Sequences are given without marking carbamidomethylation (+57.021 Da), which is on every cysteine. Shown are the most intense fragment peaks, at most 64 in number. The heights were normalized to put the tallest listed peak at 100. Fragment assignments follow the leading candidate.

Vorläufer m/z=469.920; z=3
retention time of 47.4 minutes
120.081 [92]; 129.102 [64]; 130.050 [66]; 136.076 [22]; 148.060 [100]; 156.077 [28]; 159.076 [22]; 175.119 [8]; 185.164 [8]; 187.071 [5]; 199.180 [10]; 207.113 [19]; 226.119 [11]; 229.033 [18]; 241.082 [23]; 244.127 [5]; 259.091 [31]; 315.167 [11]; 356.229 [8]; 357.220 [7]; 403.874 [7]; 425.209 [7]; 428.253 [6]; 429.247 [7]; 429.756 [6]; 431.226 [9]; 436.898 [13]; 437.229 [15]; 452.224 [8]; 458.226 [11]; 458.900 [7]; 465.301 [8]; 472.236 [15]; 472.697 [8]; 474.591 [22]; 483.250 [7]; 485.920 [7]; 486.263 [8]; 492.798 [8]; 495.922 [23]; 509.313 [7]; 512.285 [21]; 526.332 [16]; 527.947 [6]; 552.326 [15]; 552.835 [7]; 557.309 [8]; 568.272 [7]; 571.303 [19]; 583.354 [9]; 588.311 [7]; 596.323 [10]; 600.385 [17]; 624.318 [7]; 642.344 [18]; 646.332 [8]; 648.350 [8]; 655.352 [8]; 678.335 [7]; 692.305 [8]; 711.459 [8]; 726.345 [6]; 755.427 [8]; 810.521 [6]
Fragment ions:
- 148.060: y1
- 356.229: b3
- 526.332: b5
- 583.354: b6
- 711.459: b7
- 810.521: b8
- 492.798: b10++
- 130.050: y1-H2O
- 259.091: y2-H2O
- 226.119: b2-NH3
- 509.313: b5-NH3
- 120.081: immonium F
Candidates: {"KNLGIGKVSSFEE": "99%"}
PTMs: none | Formula: C62H102N16O21 | Monoisotopic mass: 1406.7405 Da | Explained intensity: 36% | Bond coverage: 7 of 12 | Source protein: Malate dehydrogenase, mitochondrial (MDH2, P40926) | Protein positions: 301-313 | Residues the ladder does not order: K1-L3, G4-I5, F11-E12

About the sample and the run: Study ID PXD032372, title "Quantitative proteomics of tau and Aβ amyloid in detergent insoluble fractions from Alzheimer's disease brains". The sample analysed here came from Homo sapiens. Experimental condition: material: frontal cortex; clinical group: Alzheimer's disease. The enzyme used for digestion was Lys-N. Instrument and fragmentation method: Orbitrap Eclipse, HCD.